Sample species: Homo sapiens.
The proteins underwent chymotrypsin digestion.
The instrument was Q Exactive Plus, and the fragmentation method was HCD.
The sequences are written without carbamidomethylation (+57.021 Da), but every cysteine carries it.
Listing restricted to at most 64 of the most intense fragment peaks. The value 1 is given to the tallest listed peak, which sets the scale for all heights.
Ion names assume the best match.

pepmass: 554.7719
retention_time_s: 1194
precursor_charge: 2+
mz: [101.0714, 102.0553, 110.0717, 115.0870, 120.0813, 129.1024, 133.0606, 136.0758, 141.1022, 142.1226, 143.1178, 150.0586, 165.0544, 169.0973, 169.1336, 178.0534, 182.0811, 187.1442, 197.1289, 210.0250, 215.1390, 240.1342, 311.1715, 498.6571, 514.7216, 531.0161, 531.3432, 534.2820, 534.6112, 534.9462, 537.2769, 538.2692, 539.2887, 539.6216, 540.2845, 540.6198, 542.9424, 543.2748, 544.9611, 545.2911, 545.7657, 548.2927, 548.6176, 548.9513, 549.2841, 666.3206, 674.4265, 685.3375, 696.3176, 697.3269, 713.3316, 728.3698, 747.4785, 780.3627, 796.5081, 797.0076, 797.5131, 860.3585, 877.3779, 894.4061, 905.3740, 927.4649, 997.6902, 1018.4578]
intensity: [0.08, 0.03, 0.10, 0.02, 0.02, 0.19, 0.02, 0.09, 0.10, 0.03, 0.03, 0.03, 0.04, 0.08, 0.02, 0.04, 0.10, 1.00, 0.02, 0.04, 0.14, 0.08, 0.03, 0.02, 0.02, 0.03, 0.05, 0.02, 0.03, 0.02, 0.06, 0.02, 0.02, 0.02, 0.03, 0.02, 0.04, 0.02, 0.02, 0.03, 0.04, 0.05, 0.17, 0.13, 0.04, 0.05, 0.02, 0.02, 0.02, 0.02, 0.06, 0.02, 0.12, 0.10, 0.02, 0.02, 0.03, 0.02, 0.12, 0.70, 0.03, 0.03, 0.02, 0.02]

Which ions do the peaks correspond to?
182.0811 (y1) | 537.2769 (y4) | 666.3206 (y5) | 780.3627 (y6) | 894.4061 (y7) | 215.1390 (b2) | 728.3698 (b6) | 927.4649 (b8) | 877.3779 (y7-NH3) | 197.1289 (b2-H2O) | 311.1715 (b3-H2O) | 187.1442 (a2) | 545.7657 (p-H2O(2+)) | 101.0714 (Q immonium) | 102.0553 (E immonium) | 136.0758 (Y immonium)

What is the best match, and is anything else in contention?
TINNERAQY
Match confidence: 0.99

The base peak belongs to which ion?
The ion a2 gives the peak at m/z 187.1442; it corresponds to the first 2 residues (TI), charge 1+, minus CO.

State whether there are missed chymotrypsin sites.
Count: 0.

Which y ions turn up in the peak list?
y1, y4, y5, y6 and y7.